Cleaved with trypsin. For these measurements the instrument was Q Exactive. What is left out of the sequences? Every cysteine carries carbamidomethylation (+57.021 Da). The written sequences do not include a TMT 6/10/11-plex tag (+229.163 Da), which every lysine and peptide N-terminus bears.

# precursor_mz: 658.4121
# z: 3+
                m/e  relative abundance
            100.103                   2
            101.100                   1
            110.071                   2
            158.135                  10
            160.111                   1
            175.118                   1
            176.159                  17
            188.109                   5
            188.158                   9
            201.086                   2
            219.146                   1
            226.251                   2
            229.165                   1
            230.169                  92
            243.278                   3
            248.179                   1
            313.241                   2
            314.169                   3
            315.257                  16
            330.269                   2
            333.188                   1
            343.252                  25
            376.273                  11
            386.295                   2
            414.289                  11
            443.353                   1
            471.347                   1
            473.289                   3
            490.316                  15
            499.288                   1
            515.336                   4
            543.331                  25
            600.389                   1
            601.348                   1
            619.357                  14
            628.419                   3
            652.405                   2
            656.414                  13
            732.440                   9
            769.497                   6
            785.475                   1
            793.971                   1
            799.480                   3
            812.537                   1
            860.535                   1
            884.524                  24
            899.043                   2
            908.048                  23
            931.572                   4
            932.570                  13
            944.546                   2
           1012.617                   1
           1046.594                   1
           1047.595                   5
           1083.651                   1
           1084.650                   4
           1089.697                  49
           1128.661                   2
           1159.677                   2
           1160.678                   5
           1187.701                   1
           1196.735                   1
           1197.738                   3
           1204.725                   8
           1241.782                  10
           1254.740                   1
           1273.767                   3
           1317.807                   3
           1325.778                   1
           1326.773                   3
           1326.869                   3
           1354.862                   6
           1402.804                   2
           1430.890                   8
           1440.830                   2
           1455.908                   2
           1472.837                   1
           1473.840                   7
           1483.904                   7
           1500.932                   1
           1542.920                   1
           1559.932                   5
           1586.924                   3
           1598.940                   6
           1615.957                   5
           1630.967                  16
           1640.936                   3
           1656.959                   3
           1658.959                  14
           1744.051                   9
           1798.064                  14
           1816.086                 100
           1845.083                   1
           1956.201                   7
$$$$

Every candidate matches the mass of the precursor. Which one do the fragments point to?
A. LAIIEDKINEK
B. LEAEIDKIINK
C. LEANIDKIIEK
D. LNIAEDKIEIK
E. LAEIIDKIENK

Option E, LAEIIDKIENK.

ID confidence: very strong, 99%
Assignments: 201.086 internal AE; 230.169 cleaved tag; 314.169 internal AEI; 315.257 a1; 343.252 b1; 376.273 y1; 386.295 a2; 414.289 b2; 443.353 internal KI-28; 471.347 internal KI; 473.289 y2-17; 490.316 y2; 515.336 a3; 543.331 b3; 600.389 internal KIE; 601.348 y3-18; 619.357 y3; 628.419 a4; 652.405 precursor-18(3+); 656.414 b4; 732.440 y4; 769.497 b5; 799.480 b10(2+); 884.524 b6; 1089.697 y5; 1187.701 y6-17; 1204.725 y6; 1241.782 b7; 1317.807 y7; 1326.869 a8; 1354.862 b8; 1430.890 y8; 1455.908 a9; 1483.904 b9; 1559.932 y9; 1630.967 y10